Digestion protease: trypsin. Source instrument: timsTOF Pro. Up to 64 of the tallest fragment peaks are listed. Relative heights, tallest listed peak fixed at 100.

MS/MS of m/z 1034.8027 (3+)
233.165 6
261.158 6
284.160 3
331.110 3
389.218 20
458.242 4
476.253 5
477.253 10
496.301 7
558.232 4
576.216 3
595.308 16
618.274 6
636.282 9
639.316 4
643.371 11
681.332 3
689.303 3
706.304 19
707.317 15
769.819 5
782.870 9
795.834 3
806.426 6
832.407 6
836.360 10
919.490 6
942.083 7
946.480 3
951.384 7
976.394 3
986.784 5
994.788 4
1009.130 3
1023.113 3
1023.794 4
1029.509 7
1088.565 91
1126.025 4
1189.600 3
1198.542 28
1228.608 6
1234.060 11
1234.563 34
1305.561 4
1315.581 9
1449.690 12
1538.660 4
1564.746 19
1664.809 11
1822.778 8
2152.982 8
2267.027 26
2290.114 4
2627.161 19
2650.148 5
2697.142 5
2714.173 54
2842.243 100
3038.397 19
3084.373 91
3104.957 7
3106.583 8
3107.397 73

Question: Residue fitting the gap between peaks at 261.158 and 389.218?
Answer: The gap amounts to 128.060; the matching residue is glutamine (Q) at residue mass 128.059.

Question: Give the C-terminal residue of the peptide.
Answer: It is arginine (R).

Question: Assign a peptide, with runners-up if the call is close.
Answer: FLQSC[+57.0215]AEDNM[+15.9949]QVVNC[+57.0215]TTPANYFHALR
Match confidence: high, 99%

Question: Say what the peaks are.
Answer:
2842.243 y24
1088.565 y9
2714.173 y23
1198.542 y20^2+
2267.027 y19
389.218 b3
2627.161 y22
1564.746 y13
595.308 y10^2+
707.317 b6
643.371 y5
1234.060 y21^2+
836.360 b7
782.870 y13^2+
636.282 b5
496.301 y4
951.384 b8
832.407 y14^2+
261.158 b2
233.165 a2
618.274 b5-H2O
806.426 y6
2697.142 y23-NH3
476.253 b4
1305.561 y22-NH3^2+
1538.660 b13
458.242 b4-H2O
689.303 b6-H2O
1189.600 y10

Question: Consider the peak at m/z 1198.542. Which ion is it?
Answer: The identity of the m/z 1198.542 peak is y20^2+: the last 20 residues (EDNMQVVNCTTPANYFHALR), charge 2+.

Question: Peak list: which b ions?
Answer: b2, b3, b4, b5, b6, b7, b8 and b13.

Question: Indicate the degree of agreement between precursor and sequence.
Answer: The error is +2.2 ppm, given a calculated m/z of 1034.8004.